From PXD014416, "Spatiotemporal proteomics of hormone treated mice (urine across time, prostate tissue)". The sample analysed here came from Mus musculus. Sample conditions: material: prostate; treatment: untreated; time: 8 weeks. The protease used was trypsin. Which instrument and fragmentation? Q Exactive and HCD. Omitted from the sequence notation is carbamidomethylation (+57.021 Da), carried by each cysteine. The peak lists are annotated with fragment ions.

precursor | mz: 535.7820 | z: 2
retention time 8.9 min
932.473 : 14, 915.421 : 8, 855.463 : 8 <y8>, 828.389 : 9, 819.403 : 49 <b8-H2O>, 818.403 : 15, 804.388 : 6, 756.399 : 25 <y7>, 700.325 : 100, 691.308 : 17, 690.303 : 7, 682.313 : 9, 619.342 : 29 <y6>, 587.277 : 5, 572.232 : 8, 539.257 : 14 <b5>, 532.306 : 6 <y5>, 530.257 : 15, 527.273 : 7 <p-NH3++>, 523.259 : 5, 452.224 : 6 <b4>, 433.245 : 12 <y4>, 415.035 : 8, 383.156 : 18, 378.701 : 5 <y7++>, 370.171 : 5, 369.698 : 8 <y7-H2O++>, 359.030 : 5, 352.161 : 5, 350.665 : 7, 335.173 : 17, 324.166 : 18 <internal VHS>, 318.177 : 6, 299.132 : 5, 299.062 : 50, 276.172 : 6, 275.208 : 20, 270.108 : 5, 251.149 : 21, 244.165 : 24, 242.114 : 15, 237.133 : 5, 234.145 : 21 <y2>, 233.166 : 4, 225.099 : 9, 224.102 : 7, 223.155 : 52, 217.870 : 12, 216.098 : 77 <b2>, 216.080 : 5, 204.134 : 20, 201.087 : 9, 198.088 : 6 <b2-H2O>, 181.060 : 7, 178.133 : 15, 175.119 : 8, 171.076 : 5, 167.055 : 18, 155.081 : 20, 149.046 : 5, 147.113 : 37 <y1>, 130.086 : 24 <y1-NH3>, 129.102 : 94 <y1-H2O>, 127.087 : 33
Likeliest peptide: SQVHSVAQSK, probability 0.99
PTMs: none; Calculated mass: 1069.5516 Da; Mass error: -2.0 ppm; Share of listed intensity explained: 40%; Bond coverage: 7 of 9; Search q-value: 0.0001; Protein match: Collagen alpha-5(VI) chain (Col6a5, A6H584); Neutral mass: 1069.549 Da